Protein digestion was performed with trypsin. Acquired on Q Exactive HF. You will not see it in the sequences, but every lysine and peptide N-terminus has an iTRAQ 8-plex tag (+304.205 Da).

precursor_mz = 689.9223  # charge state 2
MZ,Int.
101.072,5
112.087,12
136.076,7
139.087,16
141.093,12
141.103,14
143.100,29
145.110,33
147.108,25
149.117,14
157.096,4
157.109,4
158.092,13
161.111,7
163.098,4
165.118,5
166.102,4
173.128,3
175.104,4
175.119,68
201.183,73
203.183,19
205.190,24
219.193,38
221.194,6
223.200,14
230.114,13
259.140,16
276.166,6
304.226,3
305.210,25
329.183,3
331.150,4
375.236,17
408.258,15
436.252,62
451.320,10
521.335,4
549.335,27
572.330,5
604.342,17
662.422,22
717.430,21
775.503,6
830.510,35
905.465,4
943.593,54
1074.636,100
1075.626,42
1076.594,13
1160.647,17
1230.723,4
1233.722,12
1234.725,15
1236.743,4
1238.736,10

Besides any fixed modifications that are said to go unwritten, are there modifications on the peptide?
No, none to report.

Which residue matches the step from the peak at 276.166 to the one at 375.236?
Peak-to-peak difference 99.070; matches valine (V), residue mass 99.068.

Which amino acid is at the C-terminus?
Arginine (R)

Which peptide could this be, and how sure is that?
MLLITQVTR
Estimated probability: 0.99

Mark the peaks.
y1 = 175.12 | b1 = 436.25 | y8 = 943.59 | y7 = 830.51 | b2 = 549.34 | whole tag = 305.21 | b3 = 662.42 | y6 = 717.43 | y5 = 604.34 | y3 = 375.24 | y2-NH3 = 259.14 | a1 = 408.26 | y1-NH3 = 158.09 | imm(R-NH3) = 112.09 | b4 = 775.50 | y2 = 276.17 | imm(Q) = 101.07 | y1-H2O = 157.11 | a2 = 521.34 | int(TQV) = 329.18

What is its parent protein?
Rab GDP dissociation inhibitor (A0A3Q1EIW8), residues 90 to 98.